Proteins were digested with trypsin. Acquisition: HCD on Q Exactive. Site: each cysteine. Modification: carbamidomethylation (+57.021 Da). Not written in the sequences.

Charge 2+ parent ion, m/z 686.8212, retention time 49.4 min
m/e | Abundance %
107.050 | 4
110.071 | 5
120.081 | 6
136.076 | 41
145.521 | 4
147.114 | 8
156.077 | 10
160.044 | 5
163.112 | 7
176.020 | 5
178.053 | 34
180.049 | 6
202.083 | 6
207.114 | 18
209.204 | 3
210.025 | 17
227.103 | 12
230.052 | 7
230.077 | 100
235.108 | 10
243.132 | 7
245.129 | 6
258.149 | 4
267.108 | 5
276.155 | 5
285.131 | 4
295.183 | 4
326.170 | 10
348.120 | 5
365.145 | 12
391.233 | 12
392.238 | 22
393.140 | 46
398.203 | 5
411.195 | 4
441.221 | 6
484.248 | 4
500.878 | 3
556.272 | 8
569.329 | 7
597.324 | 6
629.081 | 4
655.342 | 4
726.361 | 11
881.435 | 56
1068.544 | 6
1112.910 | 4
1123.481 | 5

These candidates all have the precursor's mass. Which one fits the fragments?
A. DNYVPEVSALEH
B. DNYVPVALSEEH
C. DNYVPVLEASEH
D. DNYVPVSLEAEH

The answer is A. Matched b and y fragment ions: 8 for A, 5 for B, 5 for C and 5 for D.

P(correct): 99%
Matched peaks: 156.077 y1, 398.203 y3, 556.272 y5, 655.342 y6, 881.435 y8, 441.221 y8^2, 230.077 b2, 393.140 b3, 267.108 y2-H2O, 202.083 a2, 365.145 a3, 227.103 internal PE, 243.132 internal LE, 326.170 internal VPE, 597.324 internal PEVSAL, 110.071 immonium H, 136.076 immonium Y